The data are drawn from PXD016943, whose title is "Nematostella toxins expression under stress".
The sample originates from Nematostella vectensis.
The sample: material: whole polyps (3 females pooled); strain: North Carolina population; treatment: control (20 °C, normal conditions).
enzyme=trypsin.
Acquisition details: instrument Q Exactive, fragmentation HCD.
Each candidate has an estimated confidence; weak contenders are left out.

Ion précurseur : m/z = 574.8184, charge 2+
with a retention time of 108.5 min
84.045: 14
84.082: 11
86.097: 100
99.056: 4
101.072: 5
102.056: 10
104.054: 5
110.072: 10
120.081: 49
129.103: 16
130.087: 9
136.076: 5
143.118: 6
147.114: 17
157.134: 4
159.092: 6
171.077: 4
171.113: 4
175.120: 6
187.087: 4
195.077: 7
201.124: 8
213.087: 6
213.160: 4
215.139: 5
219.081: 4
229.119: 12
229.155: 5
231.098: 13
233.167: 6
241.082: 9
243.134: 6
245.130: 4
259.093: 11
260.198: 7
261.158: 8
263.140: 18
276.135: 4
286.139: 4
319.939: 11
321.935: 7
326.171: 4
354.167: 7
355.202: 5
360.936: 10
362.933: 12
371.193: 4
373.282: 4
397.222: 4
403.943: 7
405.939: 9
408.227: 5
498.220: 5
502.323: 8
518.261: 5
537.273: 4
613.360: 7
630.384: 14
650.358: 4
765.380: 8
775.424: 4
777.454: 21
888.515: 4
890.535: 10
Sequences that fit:
1. EELFQELIK	almost certain, 99%
Formula: C53H85N11O17 | Calculated monoisotopic mass: 1147.6125 Da | Precursor mass error: +8.5 ppm | Bond coverage: 7 of 8 | Source protein: PH domain-containing protein (NEMVEDRAFT_v1g239456, A7RMV2) | Protein positions: 326-334 | Organism: Nematostella vectensis | Termini: one end was not made by the enzyme
Fragment ions: 86.097 -> L/I immonium, 120.081 -> F immonium, 777.454 -> y6, 147.114 -> y1, 129.103 -> y1-H2O, 84.045 -> E-H2O immonium, 630.384 -> y5, 231.098 -> a2, 84.082 -> K-NH3 immonium, 259.093 -> b2, 890.535 -> y7, 102.056 -> a1, 241.082 -> b2-H2O, 130.087 -> y1-NH3, 502.323 -> y4, 354.167 -> b3-H2O, 613.360 -> y5-NH3, 260.198 -> y2, 243.134 -> int(EL), 518.261 -> int(ELFQ), 215.139 -> int(EL-CO), 101.072 -> Q immonium, 371.193 -> int(QEL), 373.282 -> y3, 276.135 -> int(FQ)